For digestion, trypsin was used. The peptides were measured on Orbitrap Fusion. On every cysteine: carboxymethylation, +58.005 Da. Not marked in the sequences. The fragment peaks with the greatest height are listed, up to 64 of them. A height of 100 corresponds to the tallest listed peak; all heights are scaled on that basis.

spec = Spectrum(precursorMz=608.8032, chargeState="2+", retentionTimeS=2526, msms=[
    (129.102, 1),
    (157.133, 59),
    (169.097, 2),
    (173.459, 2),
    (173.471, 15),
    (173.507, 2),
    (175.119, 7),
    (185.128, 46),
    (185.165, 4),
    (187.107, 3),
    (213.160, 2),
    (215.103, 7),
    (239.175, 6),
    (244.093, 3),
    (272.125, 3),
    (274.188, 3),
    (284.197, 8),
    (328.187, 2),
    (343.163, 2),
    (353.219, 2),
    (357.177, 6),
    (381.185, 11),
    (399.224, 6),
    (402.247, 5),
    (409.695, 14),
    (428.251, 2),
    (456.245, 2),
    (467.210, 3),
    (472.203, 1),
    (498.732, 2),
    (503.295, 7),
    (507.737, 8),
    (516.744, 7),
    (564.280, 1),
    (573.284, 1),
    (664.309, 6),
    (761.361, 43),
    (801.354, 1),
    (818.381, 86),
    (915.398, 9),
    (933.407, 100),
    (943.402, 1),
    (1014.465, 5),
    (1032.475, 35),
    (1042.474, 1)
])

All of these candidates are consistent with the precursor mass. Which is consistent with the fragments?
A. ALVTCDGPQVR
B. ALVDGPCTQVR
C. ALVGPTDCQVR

(B)
How many b and y ions match? 12 for A, 18 for B and 12 for C.

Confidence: 99%
Peaks accounted for: a2 = 157.133; y1 = 175.119; b2 = 185.128; int LV-CO = 185.165; int VD-CO = 187.107; int LV = 213.160; int VD = 215.103; int VDG = 272.125; y2 = 274.188; b3 = 284.197; int LVD = 328.187; y6(2+) = 381.185; b4 = 399.224; y3 = 402.247; y7(2+) = 409.695; a5 = 428.251; b5 = 456.245; y8(2+) = 467.210; y4 = 503.295; y9-H2O(2+) = 507.737; y9(2+) = 516.744; y10-H2O(2+) = 564.280; y10(2+) = 573.284; y5 = 664.309; y6 = 761.361; y7-NH3 = 801.354; y7 = 818.381; y8-H2O = 915.398; y8 = 933.407; y9-H2O = 1014.465; y9 = 1032.475